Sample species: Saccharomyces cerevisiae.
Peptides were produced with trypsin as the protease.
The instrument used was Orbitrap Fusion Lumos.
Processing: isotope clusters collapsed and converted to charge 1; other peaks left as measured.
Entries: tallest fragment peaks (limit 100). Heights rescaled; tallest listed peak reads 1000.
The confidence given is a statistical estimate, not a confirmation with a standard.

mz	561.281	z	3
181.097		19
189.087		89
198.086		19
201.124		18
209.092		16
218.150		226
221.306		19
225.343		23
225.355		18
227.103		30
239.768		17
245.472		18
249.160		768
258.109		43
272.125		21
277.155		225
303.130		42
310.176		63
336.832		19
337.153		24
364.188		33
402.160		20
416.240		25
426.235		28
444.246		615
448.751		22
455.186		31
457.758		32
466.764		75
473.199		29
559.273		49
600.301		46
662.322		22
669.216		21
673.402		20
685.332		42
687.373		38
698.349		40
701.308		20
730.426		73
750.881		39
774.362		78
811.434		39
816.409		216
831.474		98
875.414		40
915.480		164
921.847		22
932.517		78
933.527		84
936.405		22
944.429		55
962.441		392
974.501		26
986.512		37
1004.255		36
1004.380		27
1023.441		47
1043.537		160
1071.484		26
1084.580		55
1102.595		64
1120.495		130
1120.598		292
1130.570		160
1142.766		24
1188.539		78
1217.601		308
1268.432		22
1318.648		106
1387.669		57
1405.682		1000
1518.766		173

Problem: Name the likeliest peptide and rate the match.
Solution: YLSTSSGAVEKDPEAK (high)

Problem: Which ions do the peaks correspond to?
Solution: y(2) = 218.150 | y(4) = 444.246 | y(5) = 559.273 | y(6) = 687.373 | y(7) = 816.409 | y(8) = 915.480 | y(9) = 986.512 | y(10) = 1043.537 | y(11) = 1130.570 | y(12) = 1217.601 | y(13) = 1318.648 | y(14) = 1405.682 | y(15) = 1518.766 | b(2) = 277.155 | b(3) = 364.188 | y(2)-NH3 = 201.124 | y(4)-H2O = 426.235 | y(12)-H2O 2+ = 600.301 | y(14)-H2O = 1387.669 | y(15)-H2O 2+ = 750.881 | a(2) = 249.160 | internal ST = 189.087 | internal PE-H2O = 209.092 | internal PE = 227.103 | internal SSGA = 303.130

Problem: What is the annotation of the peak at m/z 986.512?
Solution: The ion y(9) accounts for m/z 986.512: the last 9 residues (AVEKDPEAK), charge 1+.